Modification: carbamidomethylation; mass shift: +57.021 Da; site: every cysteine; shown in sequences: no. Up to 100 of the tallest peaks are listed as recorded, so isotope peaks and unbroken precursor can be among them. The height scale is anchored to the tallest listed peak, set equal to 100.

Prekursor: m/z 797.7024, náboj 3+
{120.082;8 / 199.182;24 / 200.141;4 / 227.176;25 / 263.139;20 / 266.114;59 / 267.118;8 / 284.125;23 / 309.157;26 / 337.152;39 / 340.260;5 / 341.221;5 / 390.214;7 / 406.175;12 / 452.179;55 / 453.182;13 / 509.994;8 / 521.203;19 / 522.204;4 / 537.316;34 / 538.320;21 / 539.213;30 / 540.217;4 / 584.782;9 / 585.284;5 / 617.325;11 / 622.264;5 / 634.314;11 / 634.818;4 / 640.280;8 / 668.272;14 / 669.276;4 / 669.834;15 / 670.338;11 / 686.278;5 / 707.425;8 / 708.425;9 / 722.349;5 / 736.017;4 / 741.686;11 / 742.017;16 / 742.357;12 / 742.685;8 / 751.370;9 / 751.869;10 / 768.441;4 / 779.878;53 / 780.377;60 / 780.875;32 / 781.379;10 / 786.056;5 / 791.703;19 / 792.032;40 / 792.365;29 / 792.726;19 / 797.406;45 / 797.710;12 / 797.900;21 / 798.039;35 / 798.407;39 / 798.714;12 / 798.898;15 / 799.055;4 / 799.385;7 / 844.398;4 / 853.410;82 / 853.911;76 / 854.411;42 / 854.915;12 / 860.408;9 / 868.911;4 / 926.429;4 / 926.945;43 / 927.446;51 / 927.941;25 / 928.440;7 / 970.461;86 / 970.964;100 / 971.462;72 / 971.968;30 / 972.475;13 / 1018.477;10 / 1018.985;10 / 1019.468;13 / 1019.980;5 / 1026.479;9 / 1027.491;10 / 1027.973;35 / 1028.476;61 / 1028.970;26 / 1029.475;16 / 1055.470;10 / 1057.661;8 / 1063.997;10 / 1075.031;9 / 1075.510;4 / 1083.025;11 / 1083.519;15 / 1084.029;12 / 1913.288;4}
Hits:
- [Gln->pyro-Glu]-QGPADSFFGYAVLEHFHDNTR: almost certain
Modifications: cyclisation to pyroglutamate on the N-terminus; Elemental formula: C109H147N29O33; Calculated monoisotopic mass: 2390.0716 Da; Precursor error: +5.8 ppm; Share of listed intensity explained: 72%; Source protein: Integrin alpha-9 (ITGA9, Q13797); Position in protein: 41-61; Neutral mass: 2390.085 Da
Fragment annotation:
970.964 → y16 2+ isotope
970.461 → y16 2+
853.410 → y14 2+
853.911 → y14 2+ isotope
971.462 → y16 2+ 2nd isotope
1028.476 → y17 2+ isotope
780.377 → y13 2+ isotope
266.114 → b3
452.179 → b5
779.878 → y13 2+
927.446 → y15 2+ isotope
926.945 → y15 2+
854.411 → y14 2+ 2nd isotope
792.032 → precursor-NH3 3+
337.152 → b4
1027.973 → y17 2+
780.875 → y13 2+ 2nd isotope
539.213 → b6
971.968 → y16 2+ 3rd isotope
792.365 → precursor-NH3 3+ isotope
1028.970 → y17 2+ 2nd isotope
309.157 → a4
927.941 → y15 2+ 2nd isotope
284.125 → internal PAD
521.203 → b6-H2O
791.703 → precursor-H2O 3+
1029.475 → y17 2+ 3rd isotope
742.017 → y19 3+ isotope
669.834 → y11 2+
668.272 → b7-H2O
1019.468 → y17-NH3 2+
453.182 → b5 isotope
742.357 → y19 3+ 2nd isotope
854.915 → y14 2+ 3rd isotope
741.686 → y19 3+
634.314 → y10 2+
670.338 → y11 2+ isotope
751.869 → y12 2+ isotope
781.379 → y13 2+ 3rd isotope
1055.470 → y8
751.370 → y12 2+
584.782 → y9 2+
742.685 → y19 3+ 3rd isotope
120.082 → Imm-F
267.118 → b3 isotope
390.214 → y3
928.440 → y15 2+ 3rd isotope
686.278 → b7
585.284 → y9 2+ isotope
522.204 → b6-H2O isotope
844.398 → y14-H2O 2+
540.217 → b6 isotope
669.276 → b7-H2O isotope
634.818 → y10 2+ isotope
926.429 → y7

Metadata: The sample comes from Homo sapiens. Fragmentation mode: HCD.